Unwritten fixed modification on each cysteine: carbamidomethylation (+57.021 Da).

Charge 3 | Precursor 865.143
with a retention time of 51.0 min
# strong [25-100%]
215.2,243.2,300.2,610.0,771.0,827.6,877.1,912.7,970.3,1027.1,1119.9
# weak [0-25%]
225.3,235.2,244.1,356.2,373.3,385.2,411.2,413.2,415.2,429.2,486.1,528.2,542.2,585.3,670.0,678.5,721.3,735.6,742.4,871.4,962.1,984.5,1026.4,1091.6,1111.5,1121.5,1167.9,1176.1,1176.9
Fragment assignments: 373.3 [y3], 742.4 [y7], 871.4 [y8], 984.5 [y9], 1121.5 [y10], 610.0 [y11(2+)], 678.5 [y12(2+)], 735.6 [y13(2+)], 771.0 [y14(2+)], 827.6 [y15(2+)], 877.1 [y16(2+)], 585.3 [y16(3+)], 912.7 [y17(2+)], 970.3 [y18(2+)], 1119.9 [y21(2+)], 1176.1 [y22(2+)], 243.2 [b2], 356.2 [b3], 413.2 [b4], 542.2 [b5], 1111.5 [b21(2+)], 1167.9 [y22-NH3(2+)], 215.2 [a2], 385.2 [a4], 1026.4 [y19(2+) or b19(2+)]
Assignment: IELGEIDAVLANHPHIEQAAVVVR [firm]
Mods: none | Elemental formula: C115H189N33O35 | Calculated mass: 2592.4024 Da | Share of listed intensity explained: 76% | Cleavages seen: 17 of 23 | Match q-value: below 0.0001 | Protein: Dimodular nonribosomal peptide synthase (dhbF, P45745) | Precursor neutral mass: 2592.407 Da

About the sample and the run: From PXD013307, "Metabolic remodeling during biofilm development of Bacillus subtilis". Organism(s): Bacillus subtilis subsp. subtilis NCIB 3610 = ATCC 6051 = DSM 10. Recorded for this sample: strain: NCIB 3610; material: pellicle biofilm cells; time: 32 h. Proteins were digested with trypsin. MS/MS fragmentation: HCD. Fragment m/z values are accurate only to about 0.5.